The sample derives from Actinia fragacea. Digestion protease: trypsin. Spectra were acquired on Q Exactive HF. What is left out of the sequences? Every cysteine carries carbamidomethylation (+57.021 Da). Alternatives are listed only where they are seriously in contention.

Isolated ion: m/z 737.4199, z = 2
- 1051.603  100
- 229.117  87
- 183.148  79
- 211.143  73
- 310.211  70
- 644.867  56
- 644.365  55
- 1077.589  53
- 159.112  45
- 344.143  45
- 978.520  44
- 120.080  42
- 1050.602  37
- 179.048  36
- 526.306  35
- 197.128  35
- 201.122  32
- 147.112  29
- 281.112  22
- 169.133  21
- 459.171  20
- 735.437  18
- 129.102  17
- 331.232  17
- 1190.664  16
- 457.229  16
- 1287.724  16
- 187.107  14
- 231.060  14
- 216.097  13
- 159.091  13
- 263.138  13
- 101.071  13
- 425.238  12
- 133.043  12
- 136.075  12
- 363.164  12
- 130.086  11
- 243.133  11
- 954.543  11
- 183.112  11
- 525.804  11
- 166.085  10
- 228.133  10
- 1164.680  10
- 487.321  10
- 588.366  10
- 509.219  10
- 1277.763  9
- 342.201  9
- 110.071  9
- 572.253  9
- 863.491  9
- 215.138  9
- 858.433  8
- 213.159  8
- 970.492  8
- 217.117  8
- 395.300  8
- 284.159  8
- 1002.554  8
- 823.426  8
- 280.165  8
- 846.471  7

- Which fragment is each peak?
  147.11,y(1)+ +K
331.23,y(3)+ +AI
487.32,y(5)+ +GV
588.37,y(6)+ +T
735.44,y(7)+ +F
863.49,y(8)+ +Q
978.52,y(9)+ +D
1077.59,y(10)+ +V
1190.66,y(11)+ +L
1287.72,y(12)+ +P
644.37,y(12)++
187.11,b(2)+ +SV
284.16,b(3)+ +P
129.10,y(1)-H2O+
130.09,y(1)-NH3+
846.47,y(8)-NH3+
970.49,b(9)-NH3+
159.11,a(2)+
228.13,internal GVA
310.21,internal VPL
425.24,internal PLVD
101.07,Q immonium
120.08,F immonium
644.87,y(12)++ iso1

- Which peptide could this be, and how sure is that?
  SVPLVDQFTGVAIK (high, 99%)